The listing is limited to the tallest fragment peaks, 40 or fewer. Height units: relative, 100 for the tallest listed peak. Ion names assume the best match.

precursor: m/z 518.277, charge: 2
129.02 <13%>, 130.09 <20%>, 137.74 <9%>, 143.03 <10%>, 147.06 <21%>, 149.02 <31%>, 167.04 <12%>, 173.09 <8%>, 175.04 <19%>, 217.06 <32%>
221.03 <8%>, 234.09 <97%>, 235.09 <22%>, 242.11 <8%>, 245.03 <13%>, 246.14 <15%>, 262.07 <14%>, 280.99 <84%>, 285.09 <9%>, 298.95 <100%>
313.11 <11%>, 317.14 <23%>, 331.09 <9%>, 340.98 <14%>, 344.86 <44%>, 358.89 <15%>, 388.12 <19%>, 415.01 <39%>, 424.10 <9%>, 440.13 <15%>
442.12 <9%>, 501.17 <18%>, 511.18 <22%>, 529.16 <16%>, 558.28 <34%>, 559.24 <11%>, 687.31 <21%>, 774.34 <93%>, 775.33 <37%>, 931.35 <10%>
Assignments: 147.06 (y1 +K), 246.14 (y2 +V), 317.14 (y3 +A), 388.12 (y4 +A), 501.17 (y5 +L), 558.28 (y6 +G), 687.31 (y7 +E), 774.34 (y8 +S), 262.07 (b2 +NF), 129.02 (y1-H2O), 130.09 (y1-NH3), 242.11 (y5-H2O(2+)), 245.03 (b2-NH3), 331.09 (b3-H2O), 234.09 (a2), 559.24 (y6 M+1), 775.33 (y8 M+1)
Match: NFSEGLAAVK (99%)
Chemical formula: C46H74N12O15
Calculated mass: 1034.5397 Da
Cleavages seen: 8 of 9
Protein: KWG Leptospira (Tery_2057, Q113M6)
Location: 83-92
Protein's organism: Trichodesmium erythraeum
Precursor neutral mass: 1034.539 Da

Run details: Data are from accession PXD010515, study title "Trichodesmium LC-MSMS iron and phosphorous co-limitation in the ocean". The sample was obtained from Trichodesmium erythraeum IMS101. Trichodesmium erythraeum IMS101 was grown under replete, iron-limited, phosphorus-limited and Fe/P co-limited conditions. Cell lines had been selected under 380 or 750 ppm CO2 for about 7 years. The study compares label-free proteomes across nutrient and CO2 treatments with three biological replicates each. Recorded for this sample: strain: IMS101. Proteins were proteolysed with trypsin. Measurements were performed with Orbitrap Fusion as the instrument. Expect fragment mass errors of up to 0.5 m/z.